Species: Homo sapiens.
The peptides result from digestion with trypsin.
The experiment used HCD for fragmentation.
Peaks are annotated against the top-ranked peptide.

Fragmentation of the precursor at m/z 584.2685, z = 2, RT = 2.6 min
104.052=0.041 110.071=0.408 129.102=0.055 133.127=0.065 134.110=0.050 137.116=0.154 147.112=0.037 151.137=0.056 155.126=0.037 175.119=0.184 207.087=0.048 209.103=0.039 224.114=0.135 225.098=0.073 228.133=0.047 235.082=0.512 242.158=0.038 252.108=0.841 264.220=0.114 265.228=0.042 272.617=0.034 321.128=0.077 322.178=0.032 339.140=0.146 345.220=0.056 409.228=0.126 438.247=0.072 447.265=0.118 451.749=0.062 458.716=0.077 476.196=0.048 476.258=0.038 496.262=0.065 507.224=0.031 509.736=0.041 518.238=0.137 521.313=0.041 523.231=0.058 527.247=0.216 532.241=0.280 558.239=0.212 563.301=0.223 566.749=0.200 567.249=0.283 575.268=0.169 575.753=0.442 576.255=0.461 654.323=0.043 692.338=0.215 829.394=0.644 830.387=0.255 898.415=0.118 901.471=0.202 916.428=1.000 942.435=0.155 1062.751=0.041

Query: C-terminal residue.
Arginine (R)

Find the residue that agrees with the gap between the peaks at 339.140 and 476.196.
Difference 137.056, in line with histidine (H) (residue mass 137.059).

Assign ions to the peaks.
{"175.119": "y1", "345.220": "y3", "476.258": "y4", "563.301": "y5", "692.338": "y6", "829.394": "y7", "916.428": "y8", "458.716": "y8++", "527.247": "y9++", "252.108": "b2", "339.140": "b3", "476.196": "b4", "898.415": "y8-H2O", "518.238": "y9-H2O++", "235.082": "b2-NH3", "321.128": "b3-H2O", "224.114": "a2", "575.268": "parent-H2O++", "575.753": "parent-NH3++", "207.087": "int. HS-H2O", "225.098": "int. HS", "104.052": "Imm-M", "110.071": "Imm-H", "576.255": "parent-NH3++ isotope"}

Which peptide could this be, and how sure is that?
NHSHESMAVR
Probability: 99%
Other candidates: none in contention

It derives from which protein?
Kinetochore-associated protein 1 (KNTC1, P50748), residues 1953 to 1962.